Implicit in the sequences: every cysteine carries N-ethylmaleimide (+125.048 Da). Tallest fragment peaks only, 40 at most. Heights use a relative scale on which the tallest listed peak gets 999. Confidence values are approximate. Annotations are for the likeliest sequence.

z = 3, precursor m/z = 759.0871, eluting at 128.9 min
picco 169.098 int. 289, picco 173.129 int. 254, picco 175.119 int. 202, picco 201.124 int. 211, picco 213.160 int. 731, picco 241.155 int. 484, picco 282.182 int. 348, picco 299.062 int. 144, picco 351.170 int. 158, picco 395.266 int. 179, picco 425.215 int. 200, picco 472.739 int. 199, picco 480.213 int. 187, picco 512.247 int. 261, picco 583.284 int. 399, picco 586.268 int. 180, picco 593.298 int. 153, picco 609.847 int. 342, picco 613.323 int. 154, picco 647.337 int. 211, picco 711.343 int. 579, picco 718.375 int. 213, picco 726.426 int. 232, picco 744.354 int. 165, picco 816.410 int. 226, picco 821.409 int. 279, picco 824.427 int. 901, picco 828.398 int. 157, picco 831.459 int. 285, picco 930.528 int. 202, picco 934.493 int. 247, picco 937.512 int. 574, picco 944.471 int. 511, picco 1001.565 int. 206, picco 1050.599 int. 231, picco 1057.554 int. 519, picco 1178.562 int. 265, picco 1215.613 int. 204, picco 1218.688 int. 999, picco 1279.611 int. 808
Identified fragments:
175.12	y1 +R
425.22	y3 +SY
512.25	y4 +S
583.28	y5 +A
711.34	y6 +Q
824.43	y7 +I
937.51	y8 +I
1050.60	y9 +L
1218.69	y11 +PA
609.85	y11^2
201.12	b2 +TV
816.41	b8
944.47	b9 +Q
472.74	b9^2
1057.55	b10 +L
613.32	b12^2 +PA
173.13	a2
169.10	internal PA
282.18	internal LPA
395.27	internal LPAL
Candidates, best first: {"TVEKTDAAQLPALIIQASSYR": 0.99}
Modified residues: none
Molecular formula: C100H167N27O33
Error: +7.7 ppm
Cleavages seen: 12 of 20
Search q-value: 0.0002
Protein's organism: Drosophila melanogaster
Measured neutral mass: 2274.239 Da
Order not fixed by the main ion series: T1-V2, E3-A8, P11-A12, S19-Y20

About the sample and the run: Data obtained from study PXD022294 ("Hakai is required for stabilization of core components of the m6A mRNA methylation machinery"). Sample organism: Drosophila melanogaster. Conditions of this sample: strain: S2R+; material: cells; silac mix: Hakai knockdown (heavy) vs lacZ control knockdown (light), forward. The sample was digested using trypsin. The instrument was Q Exactive Plus, and the fragmentation method was HCD.